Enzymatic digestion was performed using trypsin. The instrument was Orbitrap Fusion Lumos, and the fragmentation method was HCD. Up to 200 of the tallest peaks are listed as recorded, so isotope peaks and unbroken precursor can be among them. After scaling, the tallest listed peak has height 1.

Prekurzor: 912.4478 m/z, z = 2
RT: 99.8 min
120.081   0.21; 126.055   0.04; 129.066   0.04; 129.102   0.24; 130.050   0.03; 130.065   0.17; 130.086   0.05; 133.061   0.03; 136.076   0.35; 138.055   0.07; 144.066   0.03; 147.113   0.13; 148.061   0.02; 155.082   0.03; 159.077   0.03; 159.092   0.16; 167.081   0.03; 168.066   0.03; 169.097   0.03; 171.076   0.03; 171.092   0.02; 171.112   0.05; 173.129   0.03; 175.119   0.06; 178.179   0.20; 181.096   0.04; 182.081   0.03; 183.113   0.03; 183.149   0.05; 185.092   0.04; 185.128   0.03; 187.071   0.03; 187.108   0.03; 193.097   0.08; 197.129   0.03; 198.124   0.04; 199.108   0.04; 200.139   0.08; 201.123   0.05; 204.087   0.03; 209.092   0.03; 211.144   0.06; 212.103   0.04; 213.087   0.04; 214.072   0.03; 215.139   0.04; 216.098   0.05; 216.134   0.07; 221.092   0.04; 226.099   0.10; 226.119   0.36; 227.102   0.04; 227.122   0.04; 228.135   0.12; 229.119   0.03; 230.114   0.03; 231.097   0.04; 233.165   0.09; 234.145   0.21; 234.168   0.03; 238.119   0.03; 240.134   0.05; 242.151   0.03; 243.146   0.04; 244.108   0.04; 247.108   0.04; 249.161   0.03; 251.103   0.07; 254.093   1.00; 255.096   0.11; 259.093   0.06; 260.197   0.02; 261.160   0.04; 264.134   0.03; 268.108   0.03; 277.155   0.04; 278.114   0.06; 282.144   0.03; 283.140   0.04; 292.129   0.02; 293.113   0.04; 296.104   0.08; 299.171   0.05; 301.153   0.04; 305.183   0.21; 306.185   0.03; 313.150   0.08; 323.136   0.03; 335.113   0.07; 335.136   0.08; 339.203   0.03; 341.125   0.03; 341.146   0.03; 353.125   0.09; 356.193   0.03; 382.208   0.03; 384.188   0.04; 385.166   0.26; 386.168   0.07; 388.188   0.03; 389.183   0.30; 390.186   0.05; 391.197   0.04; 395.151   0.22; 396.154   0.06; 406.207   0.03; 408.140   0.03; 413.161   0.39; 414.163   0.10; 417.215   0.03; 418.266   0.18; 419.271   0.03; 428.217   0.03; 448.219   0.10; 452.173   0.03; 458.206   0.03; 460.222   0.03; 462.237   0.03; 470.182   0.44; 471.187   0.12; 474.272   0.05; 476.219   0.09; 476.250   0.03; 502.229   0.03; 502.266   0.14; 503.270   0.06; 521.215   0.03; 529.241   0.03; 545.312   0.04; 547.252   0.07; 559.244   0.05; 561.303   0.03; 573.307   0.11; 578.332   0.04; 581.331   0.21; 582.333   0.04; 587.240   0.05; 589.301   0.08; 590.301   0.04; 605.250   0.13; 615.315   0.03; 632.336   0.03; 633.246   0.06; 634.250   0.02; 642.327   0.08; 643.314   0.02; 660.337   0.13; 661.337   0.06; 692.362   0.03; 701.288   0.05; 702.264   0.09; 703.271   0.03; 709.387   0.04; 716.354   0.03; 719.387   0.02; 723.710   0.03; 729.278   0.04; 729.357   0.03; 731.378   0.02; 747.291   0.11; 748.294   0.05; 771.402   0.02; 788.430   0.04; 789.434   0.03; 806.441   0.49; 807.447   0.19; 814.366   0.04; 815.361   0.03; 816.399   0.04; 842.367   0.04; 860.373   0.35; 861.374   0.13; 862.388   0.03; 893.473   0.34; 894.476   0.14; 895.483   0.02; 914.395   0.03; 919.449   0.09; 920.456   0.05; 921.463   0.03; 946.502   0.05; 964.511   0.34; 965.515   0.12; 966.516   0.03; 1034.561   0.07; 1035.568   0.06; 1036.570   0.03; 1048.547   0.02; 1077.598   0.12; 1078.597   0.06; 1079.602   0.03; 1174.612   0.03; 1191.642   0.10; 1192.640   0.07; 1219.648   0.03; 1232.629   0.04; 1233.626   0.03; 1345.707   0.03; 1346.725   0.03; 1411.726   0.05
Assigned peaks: no assignments
Likeliest peptide: unassigned
Observed mass: 1822.881 Da